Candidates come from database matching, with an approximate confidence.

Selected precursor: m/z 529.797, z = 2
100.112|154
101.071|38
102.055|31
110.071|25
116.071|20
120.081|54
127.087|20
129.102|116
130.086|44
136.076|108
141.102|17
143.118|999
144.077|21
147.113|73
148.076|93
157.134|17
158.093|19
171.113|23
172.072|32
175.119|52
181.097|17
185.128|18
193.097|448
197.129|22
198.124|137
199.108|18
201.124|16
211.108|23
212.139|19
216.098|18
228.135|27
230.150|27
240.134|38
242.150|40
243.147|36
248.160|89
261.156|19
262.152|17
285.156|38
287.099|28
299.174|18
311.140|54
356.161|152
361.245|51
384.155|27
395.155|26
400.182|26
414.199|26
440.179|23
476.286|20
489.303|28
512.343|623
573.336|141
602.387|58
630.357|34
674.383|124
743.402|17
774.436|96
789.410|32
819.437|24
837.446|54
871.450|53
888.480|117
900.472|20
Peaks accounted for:
m/z 147.11: y1
m/z 248.16: y2
m/z 361.25: y3
m/z 489.30: y4
m/z 602.39: y5
m/z 774.44: y7
m/z 888.48: y8
m/z 171.11: b1
m/z 285.16: b2
m/z 129.10: y1-H2O
m/z 130.09: y1-NH3
m/z 230.15: y2-H2O
m/z 871.45: y8-NH3
m/z 440.18: b4-NH3
m/z 143.12: a1
m/z 287.10: internal NGD
m/z 400.18: internal NGDL
m/z 414.20: internal GDLQ
m/z 101.07: imm Q
Proposed sequence: [Carbamidomethyl]-INGDLQITK [strong]
Modifications: carbamidomethylation on the N-terminus | Theoretical neutral mass: 1057.5768 Da | Bond coverage: 7 of 8 | From protein: Galectin-related protein (LGALSL, Q3ZCW2) | Location: 162-170 | Precursor neutral mass: 1057.579 Da | Residues the ladder does not order: G3-D4

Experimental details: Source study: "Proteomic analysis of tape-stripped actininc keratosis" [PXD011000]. Material from Homo sapiens was analysed. Sample details: material: skin stratum corneum (tape strip); clinical group: actinic keratosis lesion. The proteins had been digested by trypsin. Peptides were fragmented with HCD and the spectra were recorded on Q Exactive.